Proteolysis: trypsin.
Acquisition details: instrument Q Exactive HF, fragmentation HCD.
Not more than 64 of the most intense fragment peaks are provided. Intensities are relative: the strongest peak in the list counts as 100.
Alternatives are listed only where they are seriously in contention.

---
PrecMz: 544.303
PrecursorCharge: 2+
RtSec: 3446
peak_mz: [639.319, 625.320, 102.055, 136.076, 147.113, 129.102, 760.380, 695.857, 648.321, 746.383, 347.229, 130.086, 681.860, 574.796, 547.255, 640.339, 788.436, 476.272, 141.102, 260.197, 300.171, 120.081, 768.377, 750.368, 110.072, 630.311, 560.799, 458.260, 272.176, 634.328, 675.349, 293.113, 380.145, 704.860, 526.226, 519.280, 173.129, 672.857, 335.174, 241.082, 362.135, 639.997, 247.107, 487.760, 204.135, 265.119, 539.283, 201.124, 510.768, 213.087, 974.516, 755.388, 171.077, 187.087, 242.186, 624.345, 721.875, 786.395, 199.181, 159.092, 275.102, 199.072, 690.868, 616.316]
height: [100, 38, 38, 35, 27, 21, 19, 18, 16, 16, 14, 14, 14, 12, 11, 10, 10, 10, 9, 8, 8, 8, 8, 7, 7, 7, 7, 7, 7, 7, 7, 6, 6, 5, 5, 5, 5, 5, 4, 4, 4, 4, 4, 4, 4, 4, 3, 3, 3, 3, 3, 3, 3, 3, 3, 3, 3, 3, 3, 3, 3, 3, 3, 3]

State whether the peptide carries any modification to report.
Negative.

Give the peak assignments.
y1-H2O+ at 129.10, y1-NH3+ at 130.09, y1+ at 147.11, W immonium at 159.09, y2+ at 204.14, a2+ at 272.18, b2+ at 300.17, y3+ at 335.17, y8++ at 487.76, y5+ at 547.26, y6+ at 675.35, y7+ at 788.44, y8+ at 974.52

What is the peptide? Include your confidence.
  LWLKPDMGK - confident